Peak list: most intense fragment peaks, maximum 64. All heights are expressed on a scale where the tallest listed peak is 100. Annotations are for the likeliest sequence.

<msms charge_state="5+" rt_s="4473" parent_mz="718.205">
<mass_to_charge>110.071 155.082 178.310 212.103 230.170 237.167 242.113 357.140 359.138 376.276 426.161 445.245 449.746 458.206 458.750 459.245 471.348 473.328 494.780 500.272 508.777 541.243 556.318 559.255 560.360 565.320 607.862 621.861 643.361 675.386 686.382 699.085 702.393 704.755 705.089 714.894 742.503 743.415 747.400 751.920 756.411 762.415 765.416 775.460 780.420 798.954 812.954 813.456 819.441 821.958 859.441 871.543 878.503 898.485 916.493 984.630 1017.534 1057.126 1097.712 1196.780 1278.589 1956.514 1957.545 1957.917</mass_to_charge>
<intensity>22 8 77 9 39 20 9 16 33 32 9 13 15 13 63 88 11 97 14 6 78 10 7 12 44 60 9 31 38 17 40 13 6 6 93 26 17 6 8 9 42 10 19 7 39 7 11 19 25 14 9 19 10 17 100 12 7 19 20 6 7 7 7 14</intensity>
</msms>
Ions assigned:
y1: 376.276
y2: 473.328
y2 2+: 237.167
y3: 560.360
y4: 675.386
y5: 762.415
y6: 819.441
y7: 916.493
y7 2+: 458.750
y8: 1017.534
b4: 643.361
b5: 780.420
b6 2+: 459.245
b7 2+: 508.777
b8 2+: 565.320
b9 2+: 621.861
b10 2+: 686.382
b11 2+: 714.894
b12 2+: 765.416
b13 2+: 821.958
b14 2+: 878.503
b15 2+: 1057.126
b15 3+: 705.089
b17 3+: 775.460
y7-H2O: 898.485
y7-H2O 2+: 449.746
b8-H2O 2+: 556.318
b12-H2O 2+: 756.411
b13-H2O 2+: 812.954
int(PG): 155.082
int(PN): 212.103
int(PGS): 242.113
int(PGSD): 357.140
int(PNM[Oxidation]): 359.138
int(PNM[Oxidation]V): 458.206
int(LK[TMT6plex]): 471.348
int(PNM[Oxidation]VT): 559.255
immonium H: 110.071
intact tag: 230.170
b13-H2O 2+ isotope: 813.456
What it could be:
1. [TMT6plex]-ALNDHHVLLEGTLLK[TMT6plex]PNM[Oxidation]VTPGSDSPK[TMT6plex], probability 0.99
Mods: a TMT 6/10/11-plex tag on the N-terminus, a TMT 6/10/11-plex tag on K15, oxidation on M18 and a TMT 6/10/11-plex tag on K27 | Monoisotopic mass: 3585.9797 Da | Intensity explained: 80% | Bonds covered: 21 of 26 | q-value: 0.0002 | Precursor neutral mass: 3585.989 Da | Order taken from the database: A1-D4, P16-N17, M18-V19

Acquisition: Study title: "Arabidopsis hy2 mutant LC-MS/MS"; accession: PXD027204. The specimen is from Arabidopsis thaliana. Conditions of this sample: strain: Col-4; material: seedlings; genotype: wild type; medium: half-strength Murashige and Skoog, 1% sucrose, agar; fraction: 5. Digestion was done with trypsin. How were the spectra acquired? On Orbitrap Fusion Lumos, using HCD.